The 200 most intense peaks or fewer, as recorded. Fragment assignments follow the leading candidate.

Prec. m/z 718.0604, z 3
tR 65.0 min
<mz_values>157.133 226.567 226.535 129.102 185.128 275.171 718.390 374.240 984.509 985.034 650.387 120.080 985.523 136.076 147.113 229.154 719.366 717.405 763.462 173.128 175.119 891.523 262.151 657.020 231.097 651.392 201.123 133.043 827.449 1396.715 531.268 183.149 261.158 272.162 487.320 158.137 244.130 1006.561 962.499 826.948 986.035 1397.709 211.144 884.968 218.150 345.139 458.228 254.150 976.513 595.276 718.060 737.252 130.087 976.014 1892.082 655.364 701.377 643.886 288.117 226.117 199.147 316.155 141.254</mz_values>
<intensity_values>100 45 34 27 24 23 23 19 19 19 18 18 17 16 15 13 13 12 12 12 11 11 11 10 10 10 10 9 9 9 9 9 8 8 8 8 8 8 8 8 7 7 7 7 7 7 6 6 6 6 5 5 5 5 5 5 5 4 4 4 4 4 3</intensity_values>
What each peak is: y_1+ 147.113, y_2+ 218.150, y_3+ 275.171, y_4+ 374.240, y_5+ 487.320, y_6+ 650.387, y_7+ 763.462, y_8+ 891.523, y_9+ 1006.561, y_12+ 1396.715, y_14++ 826.948, y_17++ 984.509, b_2+ 185.128, b_3+ 272.162, y_1-H2O+ 129.102, y_1-NH3+ 130.087, y_2-NH3+ 201.123, y_17-NH3++ 976.014, b_3-H2O+ 254.150, a_2+ 157.133, precursor+++ 718.060, int DK 244.130, F immonium 120.080, Y immonium 136.076, a_2+ isotope 158.137, y_6+ isotope 651.392, y_14++ isotope 827.449, y_17-NH3++ isotope 976.513, y_12+ isotope 1397.709
Best match: AISLDKKENFDQLYIVGAK, almost certain
Modified residues: none
Chemical formula: C98H158N24O30
Calculated monoisotopic mass: 2151.1576 Da
Precursor mass error: +0.8 ppm
Bonds covered: 13 of 18
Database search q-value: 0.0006
Protein match: ATP synthase gamma chain (atpG, A0AAE5XDN5)
Precursor neutral mass: 2151.159 Da
Stretches of unproven order: A1-I2, L4-D5, E8-F10

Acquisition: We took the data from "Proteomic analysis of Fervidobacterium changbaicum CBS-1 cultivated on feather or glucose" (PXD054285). The sample under study is from Fervidobacterium changbaicum. Digested with trypsin. What were the spectra measured on? Orbitrap Exploris 480.